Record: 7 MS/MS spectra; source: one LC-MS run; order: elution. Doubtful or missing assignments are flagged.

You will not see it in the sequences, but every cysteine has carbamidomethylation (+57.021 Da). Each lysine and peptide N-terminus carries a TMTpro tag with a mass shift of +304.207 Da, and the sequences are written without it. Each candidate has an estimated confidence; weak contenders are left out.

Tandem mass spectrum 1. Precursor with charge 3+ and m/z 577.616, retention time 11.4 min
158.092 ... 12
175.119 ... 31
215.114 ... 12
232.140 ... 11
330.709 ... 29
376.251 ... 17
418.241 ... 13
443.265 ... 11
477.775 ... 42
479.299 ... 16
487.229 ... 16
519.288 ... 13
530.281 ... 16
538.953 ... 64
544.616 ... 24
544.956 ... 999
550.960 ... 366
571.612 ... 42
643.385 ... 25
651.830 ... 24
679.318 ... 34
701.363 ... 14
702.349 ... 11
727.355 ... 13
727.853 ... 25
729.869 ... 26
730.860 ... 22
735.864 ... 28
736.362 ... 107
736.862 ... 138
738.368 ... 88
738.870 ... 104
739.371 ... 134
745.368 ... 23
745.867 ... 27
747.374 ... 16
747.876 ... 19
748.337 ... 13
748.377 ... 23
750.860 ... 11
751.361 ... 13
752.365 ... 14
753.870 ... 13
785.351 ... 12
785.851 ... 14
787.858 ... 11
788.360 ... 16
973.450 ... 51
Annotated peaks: [(158.092, "y(1)-NH3+"), (175.119, "y(1)+"), (215.114, "y(2)-NH3+"), (232.140, "y(2)+"), (330.709, "b(3)++"), (376.251, "b(1)+"), (418.241, "y(4)+"), (443.265, "b(5)++"), (477.775, "b(6)-H3PO4++"), (487.229, "y(9)-H3PO4++"), (519.288, "y(5)+"), (544.956, "prec-H3PO4+++"), (571.612, "prec-H2O+++"), (643.385, "b(3)-NH3+"), (651.830, "b(9)-H3PO4++"), (679.318, "y(6)+"), (701.363, "b(10)-H3PO4++"), (729.869, "b(11)-H3PO4++"), (748.337, "y(7)-H3PO4+"), (973.450, "y(9)-H3PO4+")]
Shortlist:
#1 AQRPQS[Phospho]CTSVGR (0.99)

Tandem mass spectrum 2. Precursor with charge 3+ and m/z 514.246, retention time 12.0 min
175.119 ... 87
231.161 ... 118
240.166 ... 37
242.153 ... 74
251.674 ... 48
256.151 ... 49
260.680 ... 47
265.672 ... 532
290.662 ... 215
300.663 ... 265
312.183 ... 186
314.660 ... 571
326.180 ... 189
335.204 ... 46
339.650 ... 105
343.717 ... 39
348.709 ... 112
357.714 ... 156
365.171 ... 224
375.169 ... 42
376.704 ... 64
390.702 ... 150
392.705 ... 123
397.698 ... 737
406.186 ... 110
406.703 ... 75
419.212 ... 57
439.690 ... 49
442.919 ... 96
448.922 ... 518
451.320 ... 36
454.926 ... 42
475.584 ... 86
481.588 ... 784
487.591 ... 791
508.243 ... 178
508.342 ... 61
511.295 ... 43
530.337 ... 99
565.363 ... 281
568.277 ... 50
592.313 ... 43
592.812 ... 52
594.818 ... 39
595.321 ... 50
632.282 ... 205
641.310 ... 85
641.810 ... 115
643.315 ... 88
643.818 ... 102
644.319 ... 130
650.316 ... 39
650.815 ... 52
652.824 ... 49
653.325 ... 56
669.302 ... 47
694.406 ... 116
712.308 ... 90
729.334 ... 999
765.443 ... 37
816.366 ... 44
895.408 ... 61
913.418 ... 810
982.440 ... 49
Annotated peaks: [(175.119, "y(1)+"), (231.161, "b(1)++"), (265.672, "b(2)-H3PO4++"), (314.660, "b(2)++"), (357.714, "b(4)-H3PO4++"), (365.171, "y(6)++"), (397.698, "b(4)-H2O++"), (406.186, "y(3)+"), (406.703, "b(4)++"), (481.588, "prec-H3PO4+++"), (508.243, "prec-H2O+++"), (530.337, "b(2)-H3PO4+"), (568.277, "b(7)++"), (632.282, "y(5)+"), (712.308, "y(6)-NH3+"), (729.334, "y(6)+"), (816.366, "y(7)+"), (895.408, "y(8)-H2O+"), (913.418, "y(8)+"), (982.440, "y(9)-H3PO4+")]
Shortlist:
#1 RS[Phospho]PSPPEACR (0.99)

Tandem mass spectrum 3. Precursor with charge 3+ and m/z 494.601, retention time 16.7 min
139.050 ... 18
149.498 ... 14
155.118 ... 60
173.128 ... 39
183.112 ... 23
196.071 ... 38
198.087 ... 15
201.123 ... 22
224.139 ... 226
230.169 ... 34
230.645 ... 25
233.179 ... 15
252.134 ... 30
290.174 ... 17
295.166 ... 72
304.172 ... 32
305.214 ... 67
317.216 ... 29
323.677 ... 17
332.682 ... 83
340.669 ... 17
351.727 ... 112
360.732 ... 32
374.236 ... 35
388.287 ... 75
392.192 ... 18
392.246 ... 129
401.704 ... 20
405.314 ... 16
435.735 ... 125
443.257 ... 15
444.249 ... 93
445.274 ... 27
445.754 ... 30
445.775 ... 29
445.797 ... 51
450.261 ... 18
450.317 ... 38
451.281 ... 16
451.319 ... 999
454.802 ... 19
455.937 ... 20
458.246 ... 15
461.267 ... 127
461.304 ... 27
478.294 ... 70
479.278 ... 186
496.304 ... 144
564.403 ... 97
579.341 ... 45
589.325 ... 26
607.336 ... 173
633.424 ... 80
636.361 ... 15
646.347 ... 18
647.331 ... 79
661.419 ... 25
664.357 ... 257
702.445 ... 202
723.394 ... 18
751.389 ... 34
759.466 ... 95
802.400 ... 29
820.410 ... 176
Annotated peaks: [(305.214, "intact tag"), (317.216, "y(3)-H3PO4++"), (360.732, "y(4)-H3PO4++"), (392.246, "b(1)+"), (451.281, "a(2)+"), (451.319, "y(1)+"), (461.267, "b(2)-H2O+"), (479.278, "b(2)+"), (564.403, "y(2)+"), (579.341, "a(3)+"), (589.325, "b(3)-H2O+"), (607.336, "b(3)+"), (633.424, "y(3)-H3PO4+"), (636.361, "a(4)+"), (646.347, "b(4)-H2O+"), (647.331, "b(4)-NH3+"), (664.357, "b(4)+"), (723.394, "a(5)+"), (751.389, "b(5)+"), (820.410, "b(6)-H3PO4+")]
Shortlist:
#1 SSQGSS[Phospho]LK (0.99)

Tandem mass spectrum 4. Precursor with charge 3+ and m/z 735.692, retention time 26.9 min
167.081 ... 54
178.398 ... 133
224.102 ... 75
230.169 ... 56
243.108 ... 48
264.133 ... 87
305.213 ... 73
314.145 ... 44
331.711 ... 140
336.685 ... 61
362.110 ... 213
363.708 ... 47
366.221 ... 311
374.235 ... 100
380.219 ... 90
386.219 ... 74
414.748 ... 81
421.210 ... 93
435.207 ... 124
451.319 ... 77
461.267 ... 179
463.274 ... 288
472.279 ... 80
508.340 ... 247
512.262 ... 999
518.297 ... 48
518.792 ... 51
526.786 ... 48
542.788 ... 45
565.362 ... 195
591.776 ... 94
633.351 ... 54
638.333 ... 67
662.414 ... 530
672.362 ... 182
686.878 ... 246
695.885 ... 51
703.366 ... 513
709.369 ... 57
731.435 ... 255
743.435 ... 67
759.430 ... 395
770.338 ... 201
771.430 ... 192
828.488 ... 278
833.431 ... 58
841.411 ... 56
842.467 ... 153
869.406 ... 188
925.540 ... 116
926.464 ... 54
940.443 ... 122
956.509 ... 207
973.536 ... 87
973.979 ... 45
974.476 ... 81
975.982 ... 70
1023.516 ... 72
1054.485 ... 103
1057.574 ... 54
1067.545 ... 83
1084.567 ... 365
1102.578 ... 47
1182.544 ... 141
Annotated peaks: [(243.108, "int. NQ"), (305.213, "intact tag"), (314.145, "int. ANQ"), (331.711, "y(4)++"), (362.110, "int. PPS[Phospho]"), (366.221, "y(5)-H3PO4++"), (414.748, "y(6)-H3PO4++"), (451.319, "y(1)+"), (461.267, "b(2)-H3PO4+"), (463.274, "y(7)-H3PO4++"), (508.340, "y(2)+"), (512.262, "y(7)++"), (565.362, "y(3)+"), (662.414, "y(4)+"), (672.362, "b(4)-H3PO4+"), (731.435, "y(5)-H3PO4+"), (770.338, "b(4)+"), (771.430, "b(5)-H3PO4+"), (828.488, "y(6)-H3PO4+"), (841.411, "a(5)+"), (842.467, "b(6)-H3PO4+"), (869.406, "b(5)+"), (925.540, "y(7)-H3PO4+"), (926.464, "y(6)+"), (940.443, "b(6)+"), (956.509, "b(7)-H3PO4+"), (1023.516, "y(7)+"), (1054.485, "b(7)+"), (1084.567, "b(8)-H3PO4+"), (1182.544, "b(8)+")]
Shortlist:
#1 S[Phospho]SPNVANQPPS[Phospho]PGGK (0.60)
#2 SS[Phospho]PNVANQPPS[Phospho]PGGK (0.35)
The peaks do not settle the modification site.

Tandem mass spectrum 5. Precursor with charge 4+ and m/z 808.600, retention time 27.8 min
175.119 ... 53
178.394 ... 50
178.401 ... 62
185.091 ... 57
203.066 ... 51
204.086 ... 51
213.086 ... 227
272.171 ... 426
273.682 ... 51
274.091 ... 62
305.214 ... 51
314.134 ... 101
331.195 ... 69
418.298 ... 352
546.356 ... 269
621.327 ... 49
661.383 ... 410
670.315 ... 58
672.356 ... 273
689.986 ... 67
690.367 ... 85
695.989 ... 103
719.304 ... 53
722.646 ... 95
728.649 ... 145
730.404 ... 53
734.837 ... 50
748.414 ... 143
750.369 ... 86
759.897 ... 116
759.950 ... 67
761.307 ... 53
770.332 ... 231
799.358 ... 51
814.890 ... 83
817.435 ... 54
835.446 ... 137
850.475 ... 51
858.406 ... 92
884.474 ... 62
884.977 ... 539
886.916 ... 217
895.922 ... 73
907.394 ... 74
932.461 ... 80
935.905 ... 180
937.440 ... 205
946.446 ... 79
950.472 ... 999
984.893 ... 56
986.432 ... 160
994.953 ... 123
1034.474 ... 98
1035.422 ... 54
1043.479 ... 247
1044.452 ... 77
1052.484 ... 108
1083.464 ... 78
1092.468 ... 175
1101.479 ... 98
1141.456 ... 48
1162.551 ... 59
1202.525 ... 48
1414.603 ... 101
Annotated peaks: [(175.119, "y(1)+"), (185.091, "int. DP-CO"), (203.066, "int. DS"), (213.086, "int. DP"), (272.171, "y(2)+"), (305.214, "intact tag"), (314.134, "int. PDT"), (418.298, "b(1)+"), (546.356, "b(2)+"), (661.383, "b(3)+"), (670.315, "y(12)-H3PO4++"), (672.356, "y(6)-H3PO4+"), (719.304, "y(12)++"), (730.404, "b(4)-H2O+"), (734.837, "y(13)-H3PO4++"), (748.414, "b(4)+"), (761.307, "y(20)+++"), (770.332, "y(6)+"), (799.358, "y(14)-H3PO4++"), (817.435, "b(5)-H2O+"), (835.446, "b(5)+"), (907.394, "y(16)-H3PO4++"), (932.461, "b(6)-H2O+"), (935.905, "y(17)-H3PO4++"), (950.472, "b(6)+"), (984.893, "y(17)++"), (986.432, "y(18)-H3PO4++"), (1035.422, "y(18)++"), (1092.468, "y(20)-H3PO4++"), (1141.456, "y(20)++"), (1162.551, "b(8)+")]
Shortlist:
#1 LQDSSDPDTGSEEEGSSRLS[Phospho]PPHS[Phospho]PR (0.80)
#2 LQDSSDPDTGSEEEGSS[Phospho]RLSPPHS[Phospho]PR (0.10)
#3 LQDSSDPDTGSEEEGS[Phospho]SRLSPPHS[Phospho]PR (0.10)
The peaks do not settle the modification site.

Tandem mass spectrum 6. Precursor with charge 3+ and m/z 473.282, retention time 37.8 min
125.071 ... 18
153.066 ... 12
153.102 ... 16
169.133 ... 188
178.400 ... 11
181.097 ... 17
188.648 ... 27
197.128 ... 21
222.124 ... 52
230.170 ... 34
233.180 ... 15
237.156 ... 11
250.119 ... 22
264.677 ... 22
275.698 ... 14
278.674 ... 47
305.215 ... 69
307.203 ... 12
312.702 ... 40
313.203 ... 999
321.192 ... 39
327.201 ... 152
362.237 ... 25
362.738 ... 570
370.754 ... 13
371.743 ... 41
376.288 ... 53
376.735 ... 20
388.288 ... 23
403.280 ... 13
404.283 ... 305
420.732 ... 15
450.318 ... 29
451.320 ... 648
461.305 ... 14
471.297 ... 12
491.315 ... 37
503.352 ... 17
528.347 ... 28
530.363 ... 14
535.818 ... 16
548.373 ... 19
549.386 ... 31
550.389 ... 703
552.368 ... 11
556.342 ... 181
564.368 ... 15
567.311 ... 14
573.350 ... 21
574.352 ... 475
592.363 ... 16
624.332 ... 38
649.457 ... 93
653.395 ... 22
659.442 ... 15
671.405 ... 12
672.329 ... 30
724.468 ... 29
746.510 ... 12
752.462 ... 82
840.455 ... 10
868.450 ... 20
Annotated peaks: [(169.133, "int. PV-CO"), (197.128, "int. PV"), (275.698, "y(2)++"), (305.215, "intact tag"), (376.288, "a(1)+"), (404.283, "b(1)+"), (451.320, "y(1)+"), (491.315, "b(2)+"), (550.389, "y(2)+"), (574.352, "b(3)-H3PO4+"), (649.457, "y(3)+"), (671.405, "b(4)-H3PO4+"), (672.329, "b(3)+"), (746.510, "y(4)+"), (840.455, "a(5)+"), (868.450, "b(5)+")]
Shortlist:
#1 VST[Phospho]PVVK (0.95)
#2 VS[Phospho]TPVVK (0.05)
The peaks do not settle the modification site.

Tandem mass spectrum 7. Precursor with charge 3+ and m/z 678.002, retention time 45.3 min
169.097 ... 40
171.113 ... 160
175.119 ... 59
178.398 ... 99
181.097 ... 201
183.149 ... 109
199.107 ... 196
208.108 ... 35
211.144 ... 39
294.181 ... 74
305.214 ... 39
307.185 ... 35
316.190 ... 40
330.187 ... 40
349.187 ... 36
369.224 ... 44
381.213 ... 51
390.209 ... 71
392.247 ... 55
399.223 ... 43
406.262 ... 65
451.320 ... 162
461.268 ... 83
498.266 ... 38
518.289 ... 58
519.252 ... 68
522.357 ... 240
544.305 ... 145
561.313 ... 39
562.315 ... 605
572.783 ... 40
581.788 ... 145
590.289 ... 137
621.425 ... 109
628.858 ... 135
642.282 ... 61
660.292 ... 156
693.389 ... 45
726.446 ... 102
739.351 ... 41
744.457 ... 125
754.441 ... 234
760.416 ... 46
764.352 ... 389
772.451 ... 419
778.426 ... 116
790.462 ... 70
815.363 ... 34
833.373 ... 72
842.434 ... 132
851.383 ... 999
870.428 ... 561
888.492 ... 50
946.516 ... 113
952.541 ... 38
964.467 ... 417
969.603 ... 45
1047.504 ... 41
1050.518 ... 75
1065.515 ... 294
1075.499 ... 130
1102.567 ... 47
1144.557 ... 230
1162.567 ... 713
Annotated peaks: [(171.113, "int. TP-CO"), (175.119, "y(1)+"), (181.097, "int. TP-H2O"), (183.149, "int. PL-CO"), (199.107, "int. TP"), (211.144, "int. PL"), (305.214, "intact tag"), (390.209, "y(3)+"), (392.247, "b(1)+"), (399.223, "int. PTIS"), (461.268, "b(2)-H3PO4+"), (519.252, "y(4)+"), (562.315, "b(3)-H3PO4+"), (572.783, "y(11)-H2O++"), (581.788, "y(11)++"), (590.289, "y(5)+"), (642.282, "b(3)-H2O+"), (660.292, "b(3)+"), (764.352, "y(7)+"), (772.451, "b(5)-H3PO4+"), (833.373, "y(8)-H2O+"), (842.434, "a(5)+"), (851.383, "y(8)+"), (870.428, "b(5)+"), (964.467, "y(9)+"), (1047.504, "y(10)-H2O+"), (1050.518, "b(7)-H2O+"), (1065.515, "y(10)+"), (1144.557, "y(11)-H2O+"), (1162.567, "y(11)+")]
Shortlist:
#1 SS[Phospho]TPLPTISSSAENTR (0.70)
#2 SST[Phospho]PLPTISSSAENTR (0.25)
The peaks do not settle the modification site.

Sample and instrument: Material from Homo sapiens was analysed. Recorded for this sample: extract: phosphopeptide enrichment (Fe-NTA). Digestion enzyme: trypsin. The measurements used Orbitrap Fusion Lumos as the mass spectrometer and HCD for fragmentation.